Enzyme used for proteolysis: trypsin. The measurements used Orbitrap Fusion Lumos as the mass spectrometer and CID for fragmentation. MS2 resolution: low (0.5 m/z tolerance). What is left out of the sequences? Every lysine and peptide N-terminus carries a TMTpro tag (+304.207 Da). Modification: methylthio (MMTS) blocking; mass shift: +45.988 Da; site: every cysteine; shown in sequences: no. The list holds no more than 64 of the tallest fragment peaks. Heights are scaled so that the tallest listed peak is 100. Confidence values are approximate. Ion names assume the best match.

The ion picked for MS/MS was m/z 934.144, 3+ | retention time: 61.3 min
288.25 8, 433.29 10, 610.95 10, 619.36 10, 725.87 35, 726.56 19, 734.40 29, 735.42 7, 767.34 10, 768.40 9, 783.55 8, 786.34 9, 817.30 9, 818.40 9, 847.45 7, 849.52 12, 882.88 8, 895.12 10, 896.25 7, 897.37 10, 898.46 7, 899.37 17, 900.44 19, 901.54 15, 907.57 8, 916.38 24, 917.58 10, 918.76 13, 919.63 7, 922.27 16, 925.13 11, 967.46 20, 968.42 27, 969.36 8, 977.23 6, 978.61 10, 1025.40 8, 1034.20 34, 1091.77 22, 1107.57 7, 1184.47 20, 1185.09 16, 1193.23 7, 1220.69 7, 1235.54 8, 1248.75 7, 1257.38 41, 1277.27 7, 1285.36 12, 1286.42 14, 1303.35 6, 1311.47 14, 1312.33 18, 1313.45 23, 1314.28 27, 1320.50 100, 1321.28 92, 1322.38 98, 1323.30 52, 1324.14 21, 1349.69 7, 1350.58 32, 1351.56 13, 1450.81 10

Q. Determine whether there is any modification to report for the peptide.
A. None.

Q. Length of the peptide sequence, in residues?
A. Residue count: 19.

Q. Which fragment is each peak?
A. y2 = 288.25, y4 = 849.52, y5 = 978.61, y7 = 1220.69, y7^2 = 610.95, y8 = 1349.69, y9 = 1450.81, y9^2 = 725.87, y10^2 = 783.55, y11^2 = 847.45, y12^2 = 882.88, y14^2 = 977.23, y15^2 = 1034.20, b1 = 433.29, b3 = 619.36, b4 = 734.40, b8 = 1107.57, b9 = 1235.54, b10 = 1350.58, b17^2 = 1257.38, b15-H2O^2 = 967.46, a6 = 907.57, y6 or y16^2 = 1091.77, b4 iso1 = 735.42, b10 iso1 = 1351.56

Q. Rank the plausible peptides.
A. QGEDNSTAQDTEELEKEIR (prob. 0.99)

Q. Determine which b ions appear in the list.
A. b1, b3, b4, b8, b9, b10 and b17.

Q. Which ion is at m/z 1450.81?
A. Identity of m/z 1450.81: y9 - the last 9 residues (TEELEKEIR), charge 1+.

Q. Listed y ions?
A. y2, y4, y5, y7, y8, y9, y10, y11, y12, y14 and y15.